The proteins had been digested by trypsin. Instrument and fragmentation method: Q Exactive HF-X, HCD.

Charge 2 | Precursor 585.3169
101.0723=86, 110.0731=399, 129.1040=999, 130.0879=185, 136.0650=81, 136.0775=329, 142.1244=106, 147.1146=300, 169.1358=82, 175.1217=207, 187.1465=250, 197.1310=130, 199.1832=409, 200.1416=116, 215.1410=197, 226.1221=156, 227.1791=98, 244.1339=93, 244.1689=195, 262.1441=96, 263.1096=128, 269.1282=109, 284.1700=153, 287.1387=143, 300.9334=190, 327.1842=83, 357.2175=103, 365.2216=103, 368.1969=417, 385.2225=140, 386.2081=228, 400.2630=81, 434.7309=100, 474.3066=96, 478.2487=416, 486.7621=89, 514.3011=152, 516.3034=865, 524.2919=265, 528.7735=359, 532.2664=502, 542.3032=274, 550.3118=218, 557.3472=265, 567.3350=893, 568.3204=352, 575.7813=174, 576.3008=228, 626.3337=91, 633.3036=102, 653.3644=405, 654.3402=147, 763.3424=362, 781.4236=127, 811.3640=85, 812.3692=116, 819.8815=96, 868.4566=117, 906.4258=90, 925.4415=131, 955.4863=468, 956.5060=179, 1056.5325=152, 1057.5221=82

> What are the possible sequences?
{"LTSSQHPIMR": "high, 99%"}

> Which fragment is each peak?
101.0723 is imm. Q | 110.0731 is imm. H | 175.1217 is y1 | 187.1465 is a2 | 197.1310 is b2-H2O | 215.1410 is b2 | 327.1842 is y5^2 | 434.7309 is y7^2 | 478.2487 is y8^2 | 516.3034 is y4 | 528.7735 is y9^2 | 653.3644 is y5 | 781.4236 is y6 | 868.4566 is y7 | 955.4863 is y8 | 1056.5325 is y9

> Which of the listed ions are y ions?
y1, y4, y5, y6, y7, y8 and y9.

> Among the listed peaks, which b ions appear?
b2.